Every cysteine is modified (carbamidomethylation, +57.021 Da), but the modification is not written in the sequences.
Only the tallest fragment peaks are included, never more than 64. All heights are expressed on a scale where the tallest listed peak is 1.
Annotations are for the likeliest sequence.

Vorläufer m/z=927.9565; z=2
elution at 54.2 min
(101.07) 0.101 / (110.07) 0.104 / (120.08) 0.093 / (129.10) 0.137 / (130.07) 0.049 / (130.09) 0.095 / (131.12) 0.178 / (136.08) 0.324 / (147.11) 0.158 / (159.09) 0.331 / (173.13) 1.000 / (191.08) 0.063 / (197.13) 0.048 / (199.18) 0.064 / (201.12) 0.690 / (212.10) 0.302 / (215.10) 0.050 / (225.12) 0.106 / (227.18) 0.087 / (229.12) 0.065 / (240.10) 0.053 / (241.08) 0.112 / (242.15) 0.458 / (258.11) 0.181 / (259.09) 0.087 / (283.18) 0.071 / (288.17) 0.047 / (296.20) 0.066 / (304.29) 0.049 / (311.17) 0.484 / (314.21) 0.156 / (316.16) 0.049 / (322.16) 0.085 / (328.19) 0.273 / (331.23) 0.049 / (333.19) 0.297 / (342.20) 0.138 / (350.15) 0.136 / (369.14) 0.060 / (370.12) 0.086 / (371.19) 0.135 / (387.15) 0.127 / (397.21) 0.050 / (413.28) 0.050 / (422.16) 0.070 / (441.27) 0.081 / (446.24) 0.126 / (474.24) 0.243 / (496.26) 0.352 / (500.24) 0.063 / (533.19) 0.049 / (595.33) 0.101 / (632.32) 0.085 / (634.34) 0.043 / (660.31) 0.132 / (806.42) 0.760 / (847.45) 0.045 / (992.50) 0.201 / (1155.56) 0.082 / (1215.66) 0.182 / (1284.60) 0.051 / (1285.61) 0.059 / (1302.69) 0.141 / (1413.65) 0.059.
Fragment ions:
| m/z | ion |
|---|---|
| 147.11 | y1 |
| 333.19 | y2 |
| 496.26 | y3 |
| 595.33 | y4 |
| 806.42 | y6 |
| 992.50 | y7 |
| 1155.56 | y8 |
| 1284.60 | y9 |
| 1413.65 | y10 |
| 201.12 | b2 |
| 314.21 | b3 |
| 129.10 | y1-H2O |
| 130.09 | y1-NH3 |
| 316.16 | y2-NH3 |
| 296.20 | b3-H2O |
| 173.13 | a2 |
| 199.18 | internal-IL-CO |
| 212.10 | internal-PN |
| 227.18 | internal-IL |
| 240.10 | internal-QE-H2O |
| 241.08 | internal-EE-H2O |
| 242.15 | internal-LQ |
| 258.11 | internal-QE |
| 259.09 | internal-EE |
| 311.17 | internal-PNV |
| 322.16 | internal-YW-CO |
| 350.15 | internal-YW |
| 369.14 | internal-QEE-H2O |
| 371.19 | internal-LQE |
| 387.15 | internal-QEE |
| 422.16 | internal-EEY |
| 474.24 | internal-PNVY |
| 500.24 | internal-LQEE |
| 660.31 | internal-PNVYW |
| 101.07 | Q immonium |
| 136.08 | Y immonium |
| 159.09 | W immonium |
| 1285.61 | y9 13C |
Rank 1: SILQEEYWPNVYWK (prob. 99%)
Modified residues: none
Chemical formula: C90H123N19O24
Backbone bonds with an ion: 11 of 13
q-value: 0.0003
Taxon: Macrostomum lignano
Observed mass: 1853.898 Da
Looks chimeric with: VDLLLSPVTAAAATAESVK/2 at m/z 928.52, with b2 215.10, b3 328.19, b4 441.27, y6 634.34, y13 1215.66, y14 1302.69

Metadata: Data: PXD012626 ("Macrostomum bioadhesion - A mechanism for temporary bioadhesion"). The origin of the sample is Macrostomum lignano. Sample details: strain: DV1. Enzyme: trypsin. Mass spectrometer: Q Exactive. Fragmentation method: HCD.